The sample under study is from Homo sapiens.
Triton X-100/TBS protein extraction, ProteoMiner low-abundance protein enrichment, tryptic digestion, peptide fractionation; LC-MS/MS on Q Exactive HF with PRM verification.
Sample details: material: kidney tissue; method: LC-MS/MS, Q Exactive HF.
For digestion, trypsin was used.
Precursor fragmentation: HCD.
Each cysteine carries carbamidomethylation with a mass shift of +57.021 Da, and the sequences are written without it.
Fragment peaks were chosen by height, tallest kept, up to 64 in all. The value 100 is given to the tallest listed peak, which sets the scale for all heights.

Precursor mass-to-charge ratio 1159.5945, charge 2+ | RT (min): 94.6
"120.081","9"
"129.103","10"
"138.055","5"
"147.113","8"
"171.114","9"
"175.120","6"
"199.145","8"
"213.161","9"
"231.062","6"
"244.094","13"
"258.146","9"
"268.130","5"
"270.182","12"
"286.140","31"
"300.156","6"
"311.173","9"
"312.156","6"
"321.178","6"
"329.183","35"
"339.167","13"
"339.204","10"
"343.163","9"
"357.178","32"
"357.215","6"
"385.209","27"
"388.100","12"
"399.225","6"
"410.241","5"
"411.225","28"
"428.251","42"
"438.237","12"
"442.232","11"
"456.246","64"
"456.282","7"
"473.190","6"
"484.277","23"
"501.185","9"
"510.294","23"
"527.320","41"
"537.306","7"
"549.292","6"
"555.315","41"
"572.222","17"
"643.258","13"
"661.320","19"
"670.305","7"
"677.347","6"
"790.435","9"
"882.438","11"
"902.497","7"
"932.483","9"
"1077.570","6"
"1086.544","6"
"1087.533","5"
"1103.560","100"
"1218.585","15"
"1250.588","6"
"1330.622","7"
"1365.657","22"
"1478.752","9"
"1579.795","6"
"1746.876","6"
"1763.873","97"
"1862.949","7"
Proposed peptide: AN(+0.98)GIVVPSTIFDPSELQDLSSK
Posterior probability: 99%
Other possibilities: none close
Modifications: deamidation on N2; Chemical formula: C102H164N24O37; Calculated mass: 2317.1689 Da; Precursor error: +2.4 ppm; Bond coverage: 14 of 21; Source protein: Organic cation/carnitine transporter 2 (SLC22A5, O76082); Organism: Homo sapiens; Neutral mass: 2317.174 Da
Explained peaks:
mz,ion
147.113,y1
321.178,y3
549.292,y5
677.347,y6
790.435,y7
1103.560,y10
1218.585,y11
1365.657,y12
1478.752,y13
1579.795,y14
1763.873,y16
882.438,y16²⁺
1862.949,y17
244.094,b3
357.178,b4
456.246,b5
555.315,b6
129.103,y1-H2O
1086.544,y10-NH3
339.167,b4-H2O
438.237,b5-H2O
537.306,b6-H2O
329.183,a4
428.251,a5
527.320,a6
171.114,int GI
199.145,int VV
213.161,int IV
270.182,int GIV
286.140,int N(+0.98)GI
385.209,int N(+0.98)GIV
399.225,int PSTI
661.320,int PSTIFD
670.305,int PSELQD
120.081,imm F